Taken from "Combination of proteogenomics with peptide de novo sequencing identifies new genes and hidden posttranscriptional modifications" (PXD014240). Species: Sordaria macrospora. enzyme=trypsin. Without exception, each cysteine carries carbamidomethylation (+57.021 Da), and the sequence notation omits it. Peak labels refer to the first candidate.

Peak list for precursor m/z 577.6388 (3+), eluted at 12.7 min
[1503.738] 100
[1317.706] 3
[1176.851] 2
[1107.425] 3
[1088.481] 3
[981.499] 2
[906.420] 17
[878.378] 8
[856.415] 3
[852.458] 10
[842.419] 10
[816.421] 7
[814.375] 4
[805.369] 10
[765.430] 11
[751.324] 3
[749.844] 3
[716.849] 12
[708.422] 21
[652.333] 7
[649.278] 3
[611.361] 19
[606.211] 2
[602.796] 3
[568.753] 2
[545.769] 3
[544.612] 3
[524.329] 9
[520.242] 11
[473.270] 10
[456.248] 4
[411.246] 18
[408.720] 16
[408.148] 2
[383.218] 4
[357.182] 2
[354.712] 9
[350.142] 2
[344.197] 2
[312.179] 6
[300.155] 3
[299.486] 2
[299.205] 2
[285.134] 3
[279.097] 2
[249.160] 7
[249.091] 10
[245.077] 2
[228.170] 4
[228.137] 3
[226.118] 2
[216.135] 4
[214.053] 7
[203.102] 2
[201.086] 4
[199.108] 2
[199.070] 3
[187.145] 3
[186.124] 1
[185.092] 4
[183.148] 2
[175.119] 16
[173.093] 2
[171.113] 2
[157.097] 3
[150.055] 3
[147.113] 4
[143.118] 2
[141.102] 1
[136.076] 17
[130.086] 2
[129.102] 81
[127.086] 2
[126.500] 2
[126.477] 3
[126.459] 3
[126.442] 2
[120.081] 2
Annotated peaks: 175.119 (y1), 344.197 (y6²⁺), 816.421 (y7), 408.720 (y7²⁺), 602.796 (y11²⁺), 652.333 (y12²⁺), 716.849 (y13²⁺), 1503.738 (y14), 544.612 (y15³⁺), 228.170 (b2), 299.205 (b3), 1088.481 (y10-NH3), 141.102 (b3-H2O²⁺), 300.155 (int AEV)
Interpretation: VKAEVVSSDEREGGLR 90%
Theoretical neutral mass: 1729.8959 Da
Precursor error: -0.8 ppm
Cleavages seen: 8 of 15
Source protein: Pentafunctional AROM polypeptide (SMACR_02366, A0A8S8ZL03)
Organism: Sordaria macrospora
Measured neutral mass: 1729.895 Da
Residues the ladder does not order: V6-D9, R11-L15